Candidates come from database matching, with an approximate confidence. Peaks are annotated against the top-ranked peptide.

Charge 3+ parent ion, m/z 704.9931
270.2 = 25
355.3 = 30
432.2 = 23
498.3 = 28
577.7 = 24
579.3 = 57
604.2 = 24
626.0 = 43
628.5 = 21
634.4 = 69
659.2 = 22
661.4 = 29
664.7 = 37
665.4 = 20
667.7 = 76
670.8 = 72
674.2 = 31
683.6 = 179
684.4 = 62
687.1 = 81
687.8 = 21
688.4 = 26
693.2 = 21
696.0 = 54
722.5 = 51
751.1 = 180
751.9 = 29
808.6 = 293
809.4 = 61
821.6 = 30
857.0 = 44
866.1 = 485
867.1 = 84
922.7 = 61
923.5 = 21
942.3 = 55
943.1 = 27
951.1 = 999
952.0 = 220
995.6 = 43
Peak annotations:
* 722.5 = y13 2+
* 751.1 = y14 2+ +G
* 808.6 = y15 2+ +N[+0.9840]
* 866.1 = y16 2+ +D
* 922.7 = y17 2+ +L
* 951.1 = y18 2+ +G
* 270.2 = b3 +LVG
* 498.3 = b5 +LD
Likeliest peptide: LVGLDN[+0.9840]GDSSDLDSYKGNSR (85%)
Modified residues: deamidation on N6; Chemical formula: C86H137N25O37; Theoretical neutral mass: 2111.9607 Da; Intensity explained: 56%; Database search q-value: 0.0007; Organism: Butyrivibrio fibrisolvens; Precursor neutral mass: 2111.957 Da; Stretches of unproven order: L1-V2, D8-R20

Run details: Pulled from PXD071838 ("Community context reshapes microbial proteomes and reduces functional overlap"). Protease: trypsin. The spectra were recorded with CID fragmentation. Fragment m/z values are accurate only to about 0.5.